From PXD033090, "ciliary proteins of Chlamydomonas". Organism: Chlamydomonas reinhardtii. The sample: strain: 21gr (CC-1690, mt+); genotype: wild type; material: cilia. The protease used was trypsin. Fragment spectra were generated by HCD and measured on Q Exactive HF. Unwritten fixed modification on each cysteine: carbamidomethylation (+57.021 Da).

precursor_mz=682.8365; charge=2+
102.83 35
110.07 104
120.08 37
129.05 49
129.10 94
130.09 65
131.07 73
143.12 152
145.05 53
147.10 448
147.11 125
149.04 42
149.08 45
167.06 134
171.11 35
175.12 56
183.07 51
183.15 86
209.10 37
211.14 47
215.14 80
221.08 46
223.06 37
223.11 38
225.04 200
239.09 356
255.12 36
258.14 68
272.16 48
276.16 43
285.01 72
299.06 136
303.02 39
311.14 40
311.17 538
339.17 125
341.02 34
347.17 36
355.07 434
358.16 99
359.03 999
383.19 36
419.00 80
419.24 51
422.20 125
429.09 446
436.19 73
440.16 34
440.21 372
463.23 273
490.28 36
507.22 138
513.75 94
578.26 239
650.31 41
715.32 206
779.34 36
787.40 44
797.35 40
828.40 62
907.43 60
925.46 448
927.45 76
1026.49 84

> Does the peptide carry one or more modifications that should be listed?
Yes. The peptide carries the following: cyclisation to pyroglutamate on the N-terminus.

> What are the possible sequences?
[Gln->pyro-Glu]-QGGITPLHAACEK
Confidence in the match: 99%

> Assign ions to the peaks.
311.17 is a4; 925.46 is y8; 440.21 is b5; 463.23 is y8^2; 578.26 is y5; 715.32 is y6; 507.22 is y4; 147.11 is y1; 339.17 is b4; 422.20 is b5-H2O; 110.07 is immonium H; 358.16 is y6^2; 129.10 is y1-H2O; 513.75 is y9^2; 436.19 is y3; 258.14 is y2-H2O; 130.09 is y1-NH3; 828.40 is y7; 419.24 is int PLHA; 272.16 is int GIT; 276.16 is y2; 490.28 is int PLHAA

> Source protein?
Uncharacterized protein (CHLRE_11g482001v5, A0A2K3D8S7), residues 810 to 822.